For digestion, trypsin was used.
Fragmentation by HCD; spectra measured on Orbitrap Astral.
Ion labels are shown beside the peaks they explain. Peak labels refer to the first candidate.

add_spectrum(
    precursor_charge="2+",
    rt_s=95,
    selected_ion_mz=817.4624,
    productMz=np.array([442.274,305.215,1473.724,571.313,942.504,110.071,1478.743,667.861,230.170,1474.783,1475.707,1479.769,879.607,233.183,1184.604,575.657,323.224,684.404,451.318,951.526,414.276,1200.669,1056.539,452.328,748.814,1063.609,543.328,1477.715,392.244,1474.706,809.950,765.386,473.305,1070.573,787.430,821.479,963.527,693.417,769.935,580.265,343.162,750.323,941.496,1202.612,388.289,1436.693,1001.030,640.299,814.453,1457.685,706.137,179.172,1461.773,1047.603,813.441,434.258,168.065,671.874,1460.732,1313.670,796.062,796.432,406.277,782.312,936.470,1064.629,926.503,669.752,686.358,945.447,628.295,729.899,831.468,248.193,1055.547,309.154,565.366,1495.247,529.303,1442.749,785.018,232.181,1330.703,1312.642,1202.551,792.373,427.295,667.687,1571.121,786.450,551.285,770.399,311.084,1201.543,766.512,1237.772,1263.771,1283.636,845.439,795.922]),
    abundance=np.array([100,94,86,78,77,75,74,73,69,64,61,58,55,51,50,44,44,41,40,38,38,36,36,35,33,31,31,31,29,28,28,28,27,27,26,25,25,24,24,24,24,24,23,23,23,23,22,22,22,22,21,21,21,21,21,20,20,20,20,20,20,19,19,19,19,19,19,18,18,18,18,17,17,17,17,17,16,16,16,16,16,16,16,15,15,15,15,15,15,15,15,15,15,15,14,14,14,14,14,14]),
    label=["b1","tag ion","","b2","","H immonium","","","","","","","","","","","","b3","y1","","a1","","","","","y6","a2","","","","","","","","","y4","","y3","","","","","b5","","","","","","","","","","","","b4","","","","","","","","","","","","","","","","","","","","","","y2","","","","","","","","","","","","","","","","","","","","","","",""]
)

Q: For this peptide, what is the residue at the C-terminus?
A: Residue: lysine (K).

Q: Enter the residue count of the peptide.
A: 8 residues in total.

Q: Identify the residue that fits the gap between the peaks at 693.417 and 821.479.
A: Taking the difference yields 128.062, in agreement with glutamine (Q), residue mass 128.059.

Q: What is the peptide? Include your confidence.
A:
* (+304.21)-HELEQQNK(+304.21): confident